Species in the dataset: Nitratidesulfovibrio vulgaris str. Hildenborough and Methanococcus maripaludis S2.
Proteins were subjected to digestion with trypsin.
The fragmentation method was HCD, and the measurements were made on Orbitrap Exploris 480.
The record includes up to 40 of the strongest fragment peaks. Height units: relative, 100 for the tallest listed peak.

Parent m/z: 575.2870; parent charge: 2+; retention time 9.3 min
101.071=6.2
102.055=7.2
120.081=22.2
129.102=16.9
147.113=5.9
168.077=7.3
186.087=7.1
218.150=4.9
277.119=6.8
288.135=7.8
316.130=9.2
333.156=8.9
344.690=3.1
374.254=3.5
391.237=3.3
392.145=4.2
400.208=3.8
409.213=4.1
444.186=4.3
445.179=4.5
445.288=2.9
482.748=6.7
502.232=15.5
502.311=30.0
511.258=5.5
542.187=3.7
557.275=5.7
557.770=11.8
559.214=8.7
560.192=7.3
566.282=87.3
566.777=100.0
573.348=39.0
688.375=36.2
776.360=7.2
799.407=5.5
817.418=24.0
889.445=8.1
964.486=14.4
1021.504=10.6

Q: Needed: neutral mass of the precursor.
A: Evaluating 2 × (m/z − 1.00728) gives 1148.559 Da.

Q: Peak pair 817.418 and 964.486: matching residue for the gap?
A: The residue mass of phenylalanine (F) is 147.068, which matches the gap of 147.068.

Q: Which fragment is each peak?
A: y1 +K at 147.113 | y3 +AR at 374.254 | y4 +A at 445.288 | y5 +G at 502.311 | y6 +A at 573.348 | y7 +D at 688.375 | y7++ at 344.690 | y8 +E at 817.418 | y8++ at 409.213 | y9 +F at 964.486 | y9++ at 482.748 | y10 +G at 1021.504 | y10++ at 511.258 | b2 +QG at 186.087 | b3 +F at 333.156 | b10++ at 502.232 | y1-H2O at 129.102 | y8-H2O at 799.407 | y8-H2O++ at 400.208 | b2-H2O at 168.077 | b3-NH3 at 316.130 | b4-H2O at 444.186 | b5-H2O at 559.214 | a1 at 101.071 | precursor-H2O++ at 566.282 | precursor-NH3++ at 566.777 | int(FE) at 277.119 | int(FED) at 392.145 | imm E at 102.055 | imm F at 120.081

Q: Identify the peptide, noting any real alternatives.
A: QGFEDAGAARK
Posterior probability: 99%
Runners-up: -

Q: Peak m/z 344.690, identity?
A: m/z 344.690 is identified as y7++, representing the last 7 residues (DAGAARK), charge 2+.

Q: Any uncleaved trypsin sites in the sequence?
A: It contains 1, located after R10.

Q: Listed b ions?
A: b2, b3 and b10.